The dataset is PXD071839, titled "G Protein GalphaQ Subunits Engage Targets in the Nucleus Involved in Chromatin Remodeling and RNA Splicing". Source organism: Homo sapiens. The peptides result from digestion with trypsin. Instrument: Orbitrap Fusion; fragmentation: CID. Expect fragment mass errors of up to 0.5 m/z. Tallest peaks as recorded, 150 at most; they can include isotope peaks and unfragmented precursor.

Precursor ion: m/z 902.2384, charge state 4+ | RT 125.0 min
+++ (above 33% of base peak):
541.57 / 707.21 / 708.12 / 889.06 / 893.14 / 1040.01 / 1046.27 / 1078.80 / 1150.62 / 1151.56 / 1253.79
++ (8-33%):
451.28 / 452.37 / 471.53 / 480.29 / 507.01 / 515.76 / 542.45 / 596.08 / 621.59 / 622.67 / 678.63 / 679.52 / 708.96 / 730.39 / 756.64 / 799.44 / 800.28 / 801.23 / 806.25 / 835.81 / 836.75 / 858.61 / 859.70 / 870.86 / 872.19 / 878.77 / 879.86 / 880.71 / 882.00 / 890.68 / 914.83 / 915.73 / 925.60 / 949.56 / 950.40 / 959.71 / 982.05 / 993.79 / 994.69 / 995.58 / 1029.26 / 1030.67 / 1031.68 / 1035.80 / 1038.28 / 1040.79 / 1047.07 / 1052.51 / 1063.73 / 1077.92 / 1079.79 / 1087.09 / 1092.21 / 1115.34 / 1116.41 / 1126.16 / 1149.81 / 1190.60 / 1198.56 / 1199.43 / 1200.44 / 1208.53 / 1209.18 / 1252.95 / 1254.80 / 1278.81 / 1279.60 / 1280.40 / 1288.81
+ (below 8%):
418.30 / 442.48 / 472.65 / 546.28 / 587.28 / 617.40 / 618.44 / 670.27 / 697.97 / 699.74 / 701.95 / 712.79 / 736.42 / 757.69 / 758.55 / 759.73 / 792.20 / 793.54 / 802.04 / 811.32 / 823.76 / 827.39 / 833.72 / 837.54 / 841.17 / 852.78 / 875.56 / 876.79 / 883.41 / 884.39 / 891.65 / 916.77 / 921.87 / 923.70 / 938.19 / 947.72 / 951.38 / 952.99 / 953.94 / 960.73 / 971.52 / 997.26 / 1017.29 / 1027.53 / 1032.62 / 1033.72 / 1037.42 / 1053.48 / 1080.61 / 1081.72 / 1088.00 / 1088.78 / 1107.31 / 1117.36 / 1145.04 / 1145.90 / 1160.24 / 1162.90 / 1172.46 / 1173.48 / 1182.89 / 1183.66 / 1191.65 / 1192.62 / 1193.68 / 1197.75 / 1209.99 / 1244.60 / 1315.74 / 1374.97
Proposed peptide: none found
Observed mass: 3604.924 Da